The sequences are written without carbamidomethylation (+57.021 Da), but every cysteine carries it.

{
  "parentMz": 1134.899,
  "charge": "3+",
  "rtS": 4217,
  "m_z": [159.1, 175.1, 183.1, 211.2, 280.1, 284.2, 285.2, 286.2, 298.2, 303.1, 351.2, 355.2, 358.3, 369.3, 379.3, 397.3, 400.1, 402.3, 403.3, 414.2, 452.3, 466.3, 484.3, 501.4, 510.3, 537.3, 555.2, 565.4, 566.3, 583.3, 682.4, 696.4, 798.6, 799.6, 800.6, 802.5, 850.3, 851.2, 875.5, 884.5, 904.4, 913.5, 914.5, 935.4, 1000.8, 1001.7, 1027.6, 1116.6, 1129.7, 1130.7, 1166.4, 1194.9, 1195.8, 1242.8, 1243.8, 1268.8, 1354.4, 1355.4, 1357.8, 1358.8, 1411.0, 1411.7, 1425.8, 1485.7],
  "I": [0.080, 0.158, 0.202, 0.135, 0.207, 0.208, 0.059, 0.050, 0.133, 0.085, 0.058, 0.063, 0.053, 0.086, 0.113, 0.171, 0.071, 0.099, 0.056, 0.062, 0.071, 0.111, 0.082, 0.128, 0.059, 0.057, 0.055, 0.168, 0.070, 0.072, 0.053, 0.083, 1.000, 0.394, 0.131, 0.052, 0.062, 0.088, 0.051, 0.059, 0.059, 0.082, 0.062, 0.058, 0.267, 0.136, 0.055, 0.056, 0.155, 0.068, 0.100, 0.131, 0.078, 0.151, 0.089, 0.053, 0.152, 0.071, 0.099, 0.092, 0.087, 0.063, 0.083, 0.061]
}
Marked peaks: y1 (175.1), y2 (303.1), y3 (402.3), y4 (501.4), y6++ (351.2), y7 (798.6), y8 (913.5), y9 (1000.8), y10 (1129.7), y11 (1242.8), y12 (1357.8), y14 (1485.7), y23++ (1166.4), y24++ (1194.9), y27++ (1354.4), y28++ (1411.0), b3 (284.2), b4 (397.3), b5 (484.3), b6 (583.3), b7 (696.4), y13-NH3 (1411.7), b4-H2O (379.3), b5-H2O (466.3), a2 (159.1), a4 (369.3), b6-H2O or y10++ (565.4), y7 iso1 (799.6), y9 iso1 (1001.7), y10 iso1 (1130.7), y11 iso1 (1243.8), y12 iso1 (1358.8)
Proposed peptide: DAPISVLGDFGGCISGASVNGADLESDPSIVVKR
Match confidence: high
Mods: only the fixed ones | Chemical formula: C145H236N40O52S | Bonds covered: 19 of 33 | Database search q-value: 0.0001 | Taxon: Exaiptasia diaphana | Neutral mass: 3401.675 Da | Order not shown by the fragments: D1-P3, G8-F10, G12-N20, G21-A22, S29-I30

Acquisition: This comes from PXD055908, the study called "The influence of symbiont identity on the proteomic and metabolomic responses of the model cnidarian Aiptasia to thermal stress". The sample was sourced from Exaiptasia diaphana. enzyme=trypsin. Which instrument and fragmentation? Orbitrap Fusion Lumos and HCD. The fragment scans are low resolution (about ±0.5 m/z).